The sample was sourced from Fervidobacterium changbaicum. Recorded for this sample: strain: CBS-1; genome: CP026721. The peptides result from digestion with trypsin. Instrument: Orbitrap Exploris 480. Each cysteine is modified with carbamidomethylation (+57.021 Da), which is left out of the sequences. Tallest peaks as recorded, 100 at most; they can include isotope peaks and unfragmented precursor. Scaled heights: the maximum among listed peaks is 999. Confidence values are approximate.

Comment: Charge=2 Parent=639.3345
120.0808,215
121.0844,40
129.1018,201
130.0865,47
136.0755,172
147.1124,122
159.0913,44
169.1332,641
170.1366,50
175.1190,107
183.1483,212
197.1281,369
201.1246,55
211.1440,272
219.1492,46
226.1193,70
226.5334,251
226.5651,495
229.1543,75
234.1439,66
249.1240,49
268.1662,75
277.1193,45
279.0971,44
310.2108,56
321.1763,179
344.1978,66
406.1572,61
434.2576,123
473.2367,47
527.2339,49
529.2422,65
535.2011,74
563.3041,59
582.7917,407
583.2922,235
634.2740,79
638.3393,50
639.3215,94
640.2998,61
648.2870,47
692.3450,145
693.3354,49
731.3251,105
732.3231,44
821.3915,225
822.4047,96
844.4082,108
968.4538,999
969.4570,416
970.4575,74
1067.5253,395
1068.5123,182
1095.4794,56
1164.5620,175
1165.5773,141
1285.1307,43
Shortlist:
1) IPVFEEEISSK: near certain
Modifications: none | Formula: C58H92N12O20 | Error: -0.5 ppm | Share of listed intensity explained: 71% | Bonds covered: 10 of 10 | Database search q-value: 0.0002 | Species: Fervidobacterium changbaicum | Precursor neutral mass: 1276.654 Da
Annotation: {"120.0808": "imm(F)", "121.0844": "imm(F) 13C", "129.1018": "y(1)-H2O", "130.0865": "y(1)-NH3", "147.1124": "y(1)", "169.1332": "int(PV-CO)", "170.1366": "int(PV-CO) 13C", "183.1483": "a(2)", "197.1281": "int(PV)", "201.1246": "int(IS)", "211.1440": "b(2)", "234.1439": "y(2)", "249.1240": "int(FE-CO)", "277.1193": "int(FE)", "310.2108": "b(3)", "321.1763": "y(3)", "344.1978": "int(PVF)", "406.1572": "int(FEE)", "434.2576": "y(4)", "473.2367": "int(PVFE)", "535.2011": "int(FEEE)", "563.3041": "y(5)", "582.7917": "y(10)++", "583.2922": "y(10)++ 13C", "692.3450": "y(6)", "731.3251": "int(PVFEEE)", "732.3231": "int(PVFEEE) 13C", "821.3915": "y(7)", "844.4082": "b(7)", "968.4538": "y(8)", "969.4570": "y(8) 13C", "970.4575": "y(8) 13C2", "1067.5253": "y(9)"}